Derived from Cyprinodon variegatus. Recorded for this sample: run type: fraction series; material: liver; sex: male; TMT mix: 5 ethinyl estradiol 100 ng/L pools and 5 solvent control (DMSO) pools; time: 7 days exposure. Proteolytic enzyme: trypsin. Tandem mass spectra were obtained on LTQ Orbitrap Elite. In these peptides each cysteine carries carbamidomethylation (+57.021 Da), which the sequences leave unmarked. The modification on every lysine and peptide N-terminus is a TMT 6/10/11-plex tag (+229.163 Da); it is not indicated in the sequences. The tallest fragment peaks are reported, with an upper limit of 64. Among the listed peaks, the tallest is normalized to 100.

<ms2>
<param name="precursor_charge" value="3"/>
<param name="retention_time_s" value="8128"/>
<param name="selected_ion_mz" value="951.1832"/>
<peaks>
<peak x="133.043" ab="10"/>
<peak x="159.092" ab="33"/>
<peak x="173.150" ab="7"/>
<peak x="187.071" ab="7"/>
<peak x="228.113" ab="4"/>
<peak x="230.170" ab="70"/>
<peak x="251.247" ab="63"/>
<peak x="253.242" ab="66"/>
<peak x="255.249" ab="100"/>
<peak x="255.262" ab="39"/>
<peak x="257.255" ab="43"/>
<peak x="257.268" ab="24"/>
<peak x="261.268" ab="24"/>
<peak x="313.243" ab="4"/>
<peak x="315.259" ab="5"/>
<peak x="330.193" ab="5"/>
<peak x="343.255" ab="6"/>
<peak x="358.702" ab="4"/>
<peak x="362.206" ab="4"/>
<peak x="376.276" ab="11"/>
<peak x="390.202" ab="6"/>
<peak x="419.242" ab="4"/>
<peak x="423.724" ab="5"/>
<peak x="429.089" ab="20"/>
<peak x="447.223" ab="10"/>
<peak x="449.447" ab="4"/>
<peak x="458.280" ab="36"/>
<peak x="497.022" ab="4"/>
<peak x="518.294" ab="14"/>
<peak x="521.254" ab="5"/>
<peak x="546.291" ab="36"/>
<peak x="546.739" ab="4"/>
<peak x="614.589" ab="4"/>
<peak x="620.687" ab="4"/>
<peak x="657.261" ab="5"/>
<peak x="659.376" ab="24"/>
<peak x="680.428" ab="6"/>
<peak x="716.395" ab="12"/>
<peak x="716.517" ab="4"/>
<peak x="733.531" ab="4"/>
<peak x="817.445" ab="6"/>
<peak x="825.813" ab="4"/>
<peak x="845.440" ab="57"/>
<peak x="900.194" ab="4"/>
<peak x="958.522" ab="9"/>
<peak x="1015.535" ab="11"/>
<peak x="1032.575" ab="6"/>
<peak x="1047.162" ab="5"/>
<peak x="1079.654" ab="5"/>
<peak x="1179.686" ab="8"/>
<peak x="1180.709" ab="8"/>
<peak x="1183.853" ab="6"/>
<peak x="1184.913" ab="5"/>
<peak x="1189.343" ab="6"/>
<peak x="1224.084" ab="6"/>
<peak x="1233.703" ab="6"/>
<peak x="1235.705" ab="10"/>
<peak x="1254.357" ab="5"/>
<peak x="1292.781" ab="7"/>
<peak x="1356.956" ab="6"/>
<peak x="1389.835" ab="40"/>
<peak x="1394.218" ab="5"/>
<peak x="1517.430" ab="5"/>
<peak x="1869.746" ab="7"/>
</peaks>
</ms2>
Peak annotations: imm. C(cam) = 133.043, imm. W = 159.092, whole tag = 230.170, a1 = 362.206, y1 = 376.276, b1 = 390.202, b2 = 447.223, a3 = 518.294, b3 = 546.291, b4 = 659.376, b5 = 716.395, y2 = 733.531, a6 = 817.445, b6 = 845.440, b7 = 958.522, b8 = 1015.535, y7 = 1292.781, y8 = 1389.835
Peptide call: CGVIGEIGTCWPITESEKK [0.99]
Precursor mass error: +1.7 ppm; Intensity explained: 37%; Backbone bonds with an ion: 12 of 18; From protein: N-acetyltaurine hydrolase (A0A3Q2EGX4); Residues: 164-182; Organism: Cyprinodon variegatus; Precursor neutral mass: 2850.528 Da; Residues the ladder does not order: T9-W11, I13-E17